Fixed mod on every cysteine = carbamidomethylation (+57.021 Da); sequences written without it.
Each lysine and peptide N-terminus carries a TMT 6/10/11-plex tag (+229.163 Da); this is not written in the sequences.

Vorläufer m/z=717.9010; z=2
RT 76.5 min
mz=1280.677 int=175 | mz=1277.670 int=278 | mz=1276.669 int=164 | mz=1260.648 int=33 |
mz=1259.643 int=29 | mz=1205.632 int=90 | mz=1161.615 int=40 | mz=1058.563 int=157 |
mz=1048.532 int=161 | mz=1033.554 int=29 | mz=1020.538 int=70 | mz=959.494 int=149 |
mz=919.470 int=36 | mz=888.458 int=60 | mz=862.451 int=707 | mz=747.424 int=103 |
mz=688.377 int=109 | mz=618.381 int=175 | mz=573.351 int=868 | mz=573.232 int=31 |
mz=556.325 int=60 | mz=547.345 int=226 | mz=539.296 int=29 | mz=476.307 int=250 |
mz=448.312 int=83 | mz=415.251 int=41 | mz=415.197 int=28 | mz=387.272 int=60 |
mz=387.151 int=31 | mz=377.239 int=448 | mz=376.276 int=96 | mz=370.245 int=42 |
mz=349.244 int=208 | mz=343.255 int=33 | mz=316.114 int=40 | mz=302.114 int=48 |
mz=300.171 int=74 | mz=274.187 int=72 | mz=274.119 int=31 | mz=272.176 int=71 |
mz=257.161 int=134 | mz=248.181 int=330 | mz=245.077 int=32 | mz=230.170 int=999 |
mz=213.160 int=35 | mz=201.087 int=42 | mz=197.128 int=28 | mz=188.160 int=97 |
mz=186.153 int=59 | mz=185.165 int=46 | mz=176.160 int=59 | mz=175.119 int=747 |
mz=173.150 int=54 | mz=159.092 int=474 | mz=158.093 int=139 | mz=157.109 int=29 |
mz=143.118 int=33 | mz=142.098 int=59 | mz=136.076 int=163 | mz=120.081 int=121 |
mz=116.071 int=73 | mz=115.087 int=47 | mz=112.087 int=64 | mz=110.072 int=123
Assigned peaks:
175.119  y1 +R
274.187  y2 +V
387.272  y3 +L
573.351  y4 +W
688.377  y5 +D
888.458  y7 +AE
959.494  y8 +A
1058.563  y9 +V
377.239  b1 +F
476.307  b2 +V
547.345  b3 +A
618.381  b4 +A
747.424  b5 +E
862.451  b6 +D
1048.532  b7 +W
1161.615  b8 +L
157.109  y1-H2O
158.093  y1-NH3
257.161  y2-NH3
370.245  y3-NH3
556.325  y4-NH3
349.244  a1
448.312  a2
1020.538  a7
185.165  int LV-CO
201.087  int AE
213.160  int LV
245.077  int ED
272.176  int WL-CO
274.119  int DW-CO
300.171  int WL
302.114  int DW
316.114  int AED
387.151  int AAED
415.197  int DWL
112.087  R-NH3 immonium
120.081  F immonium
159.092  W immonium
230.170  intact tag
Interpretation: FVAAEDWLVR - almost certain
Mods: only the fixed ones | Matched intensity: 77% | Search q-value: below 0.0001 | Source protein: PBS lyase HEAT-like repeat (Synpcc7942_1721, Q31MG8) | Organism: Synechococcus elongatus | Neutral mass: 1433.787 Da

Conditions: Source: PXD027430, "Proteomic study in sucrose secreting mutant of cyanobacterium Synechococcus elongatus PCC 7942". Origin (species): Synechococcus elongatus PCC 7942 = FACHB-805. Conditions of this sample: strain: PCC 7942. Enzyme: trypsin. Instrument of acquisition: Q Exactive HF.